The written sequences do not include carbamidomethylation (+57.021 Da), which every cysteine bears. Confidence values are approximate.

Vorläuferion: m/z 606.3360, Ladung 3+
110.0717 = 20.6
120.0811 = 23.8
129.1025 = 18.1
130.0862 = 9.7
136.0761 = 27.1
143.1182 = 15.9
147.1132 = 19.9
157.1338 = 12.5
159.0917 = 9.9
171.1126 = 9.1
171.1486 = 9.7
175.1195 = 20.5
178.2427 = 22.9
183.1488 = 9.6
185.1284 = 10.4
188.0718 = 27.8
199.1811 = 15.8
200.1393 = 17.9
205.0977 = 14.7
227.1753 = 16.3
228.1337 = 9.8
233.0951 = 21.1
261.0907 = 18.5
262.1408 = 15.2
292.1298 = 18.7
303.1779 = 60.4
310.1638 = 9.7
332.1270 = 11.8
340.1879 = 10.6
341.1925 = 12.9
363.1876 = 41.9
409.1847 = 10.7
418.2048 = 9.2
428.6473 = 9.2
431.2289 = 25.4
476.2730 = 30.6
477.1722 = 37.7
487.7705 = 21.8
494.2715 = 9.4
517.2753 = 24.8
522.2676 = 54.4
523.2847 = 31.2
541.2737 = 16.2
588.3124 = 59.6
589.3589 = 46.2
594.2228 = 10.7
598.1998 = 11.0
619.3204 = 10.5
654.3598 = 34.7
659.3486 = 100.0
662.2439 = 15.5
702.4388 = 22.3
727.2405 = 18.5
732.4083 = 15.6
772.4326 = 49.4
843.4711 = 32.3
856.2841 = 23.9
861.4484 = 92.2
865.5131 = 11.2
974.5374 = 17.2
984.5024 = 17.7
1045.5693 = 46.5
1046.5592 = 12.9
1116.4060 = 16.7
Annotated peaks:
175.1195  y1 +R
303.1779  y2 +Q
418.2048  y3 +D
517.2753  y4 +V
588.3124  y5 +A
659.3486  y6 +A
772.4326  y7 +I
843.4711  y8 +A
409.1847  b4
205.0977  b4(2+)
522.2676  b5 +I
619.3204  b6 +P
310.1638  b6(2+)
732.4083  b7 +I
861.4484  b8 +E
431.2289  b8(2+)
974.5374  b9 +L
487.7705  b9(2+)
1045.5693  b10 +A
523.2847  b10(2+)
494.2715  a5
143.1182  internal-GI-28
157.1338  internal-LA-28
171.1126  internal-GI
185.1284  internal-LA
340.1879  internal-PIE
110.0717  Imm-H
Sequence: DHVGIPIELAIAAVDQR
Confidence: very high
Elemental formula: C80H133N23O25
Mass error: +1.0 ppm
Cleavages seen: 13 of 16
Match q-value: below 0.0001
Observed mass: 1815.986 Da

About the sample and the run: Sample species: Moorella thermoacetica ATCC 39073. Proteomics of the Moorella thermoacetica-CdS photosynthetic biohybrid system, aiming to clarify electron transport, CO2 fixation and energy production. Sample conditions: strain: ATCC 39073. The protease here was trypsin. Instrument used: Orbitrap Fusion Lumos. Fragmentation used: HCD.